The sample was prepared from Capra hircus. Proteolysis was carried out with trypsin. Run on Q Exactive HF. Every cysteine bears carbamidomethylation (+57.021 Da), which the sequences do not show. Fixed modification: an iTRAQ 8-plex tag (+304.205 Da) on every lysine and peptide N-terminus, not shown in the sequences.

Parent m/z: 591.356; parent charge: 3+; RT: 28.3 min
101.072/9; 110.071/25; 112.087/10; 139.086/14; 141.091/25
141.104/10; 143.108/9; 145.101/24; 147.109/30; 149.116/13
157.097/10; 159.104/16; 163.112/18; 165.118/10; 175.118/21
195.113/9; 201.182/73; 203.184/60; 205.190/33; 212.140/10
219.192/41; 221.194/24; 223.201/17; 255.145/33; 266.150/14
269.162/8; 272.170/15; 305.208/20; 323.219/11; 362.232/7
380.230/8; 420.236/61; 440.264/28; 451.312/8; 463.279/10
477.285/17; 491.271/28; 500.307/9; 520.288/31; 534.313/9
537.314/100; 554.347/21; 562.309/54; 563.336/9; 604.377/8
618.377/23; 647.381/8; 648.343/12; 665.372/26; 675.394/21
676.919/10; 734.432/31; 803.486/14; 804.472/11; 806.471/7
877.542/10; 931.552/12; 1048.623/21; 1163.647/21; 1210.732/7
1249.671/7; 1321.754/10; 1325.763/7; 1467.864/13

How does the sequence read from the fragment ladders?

In neutral form, the 3+ precursor at m/z 591.356 has a mass of 1771.046 Da.

The y-ion series, read from the C-terminus, with a start of 19.018 (water plus a proton):
y1 175.118: +156.100 = R
y2 272.170: +97.052 = P
y4 440.264: +168.094 = a gap that fits A + P (order open)
y5 537.314: +97.050 = P
y6 665.372: +128.058 = Q
Remaining mass between the last y ion and MH+: 1106.68 = a stretch of undetermined residues

Reading the b ions from the N-terminus, with a proton (1.007) as the start:
b1 420.236: +419.229 = D with the terminal +304.21
b2 491.271: +71.035 = A
b3 562.309: +71.038 = A
b4 675.394: +113.085 = L/I

The complement of y 665.372 lies 432.29 from b 675.394: K(+304.21)

Result: DAALKQP<gap 168.094>PR, incomplete where a mass is shown. Each L may be isoleucine.

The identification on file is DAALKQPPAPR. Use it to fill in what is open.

168.094 Da is PA, whose residues add up to 168.090.
Total: 1771.057 Da calculated, 1771.046 Da from the precursor.

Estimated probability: 0.99
Identified fragments:
101.072  immonium Q
112.087  immonium R-NH3
175.118  y1
255.145  y2-NH3
266.150  int. PPA
269.162  y5^2
272.170  y2
305.208  tag ion
420.236  b1
440.264  y4
463.279  a2
491.271  b2
520.288  y5-NH3
534.313  a3
537.314  y5
554.347  b5^2
562.309  b3
618.377  b6^2
648.343  y6-NH3
665.372  y6
675.394  b4
676.919  y10^2
1210.732  y8